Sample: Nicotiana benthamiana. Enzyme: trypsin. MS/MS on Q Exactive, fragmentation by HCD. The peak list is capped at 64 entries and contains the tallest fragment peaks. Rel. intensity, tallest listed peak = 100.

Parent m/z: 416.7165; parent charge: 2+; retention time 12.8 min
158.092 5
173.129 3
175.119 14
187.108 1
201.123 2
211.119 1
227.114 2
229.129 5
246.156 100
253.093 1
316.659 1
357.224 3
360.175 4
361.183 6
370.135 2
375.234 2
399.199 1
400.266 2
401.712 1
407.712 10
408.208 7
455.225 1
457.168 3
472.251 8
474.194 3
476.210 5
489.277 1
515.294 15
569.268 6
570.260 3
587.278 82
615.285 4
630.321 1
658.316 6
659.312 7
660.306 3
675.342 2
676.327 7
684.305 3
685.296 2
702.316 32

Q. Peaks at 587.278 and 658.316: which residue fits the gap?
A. The residue matching the gap of 71.038 is alanine (A), residue mass 71.037.

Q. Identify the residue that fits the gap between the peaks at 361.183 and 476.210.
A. The separation is 115.027, consistent with aspartate (D) at residue mass 115.027.

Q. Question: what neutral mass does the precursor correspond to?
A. 831.418 Da = 2 × (m/z − 1.00728).

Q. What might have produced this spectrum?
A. RSIDDAR (prob. 0.99)

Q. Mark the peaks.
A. 158.092 y1-17; 173.129 int. SI-28; 175.119 y1; 201.123 int. SI; 227.114 b2-17; 229.129 y2-17; 246.156 y2; 357.224 b3; 361.183 y3; 407.712 p-18^2; 408.208 p-17^2; 455.225 b4-17; 472.251 b4; 476.210 y4; 569.268 b5-18; 587.278 b5; 630.321 a6; 658.316 b6; 676.327 y6

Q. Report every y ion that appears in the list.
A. y1, y2, y3, y4 and y6.

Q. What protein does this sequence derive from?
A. Pentatricopeptide repeat-containing protein At3g58590 (LOC104242309, A0A1U7XUE7, Nicotiana sylvestris), residues 766 to 772.

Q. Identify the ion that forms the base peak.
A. Assignment for m/z 246.156: y2, i.e. the last 2 residues (AR), charge 1+.

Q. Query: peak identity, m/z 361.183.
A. m/z 361.183 is labelled y3, which refers to the last 3 residues (DAR), charge 1+.